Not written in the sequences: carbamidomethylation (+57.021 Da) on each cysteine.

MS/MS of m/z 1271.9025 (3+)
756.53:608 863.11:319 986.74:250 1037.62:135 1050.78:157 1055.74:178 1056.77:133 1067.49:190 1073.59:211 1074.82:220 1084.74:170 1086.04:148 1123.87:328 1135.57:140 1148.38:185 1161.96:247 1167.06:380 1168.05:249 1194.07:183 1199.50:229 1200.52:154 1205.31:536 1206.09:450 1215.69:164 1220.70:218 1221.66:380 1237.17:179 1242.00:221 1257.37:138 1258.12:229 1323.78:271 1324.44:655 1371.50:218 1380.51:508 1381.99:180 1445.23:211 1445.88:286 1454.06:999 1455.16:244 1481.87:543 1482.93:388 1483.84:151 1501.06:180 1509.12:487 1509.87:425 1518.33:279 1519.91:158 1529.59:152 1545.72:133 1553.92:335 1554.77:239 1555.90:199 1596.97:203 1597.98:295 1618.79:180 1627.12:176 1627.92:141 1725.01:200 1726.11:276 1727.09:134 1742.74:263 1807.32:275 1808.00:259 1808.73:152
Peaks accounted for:
m/z 756.53: y7
m/z 986.74: y9 +TE
m/z 1073.59: y10 +S
m/z 1220.70: y11 +F
m/z 1481.87: y13 +TC
m/z 1596.97: y14 +D
m/z 1725.01: y15 +K
m/z 863.11: y15^2+
m/z 1135.57: y20^2+
m/z 1215.69: y21^2+ +C
m/z 1323.78: y23^2+ +DT
m/z 1454.06: y25^2+ +FL
m/z 1627.12: y28^2+ +FAQ
m/z 1807.32: y31^2+ +MDD
m/z 1205.31: y31^3+
m/z 1167.06: b20^2+
m/z 1529.59: b26^2+
m/z 1597.98: b28-H2O^2+
m/z 1380.51: y24^2+ or y12
m/z 1482.93: y13 isotope
Possible peptides:
1. TVMDDFAQFLDTCCKAADKDTCFSTEGPNLVTR	good, 90%
Modifications: only the fixed ones; Error: +1.7 ppm; Cleavages seen: 13 of 32; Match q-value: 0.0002; Organism: Mus musculus; Neutral mass: 3812.686 Da

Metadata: The sample was sourced from Mus musculus. Sample details: strain: C57BL/6J; material: soleus muscle; treatment: hypergravity. Digestion protease: trypsin. Measurements were performed with LTQ Orbitrap Elite as the instrument. Expect fragment mass errors of up to 0.5 m/z.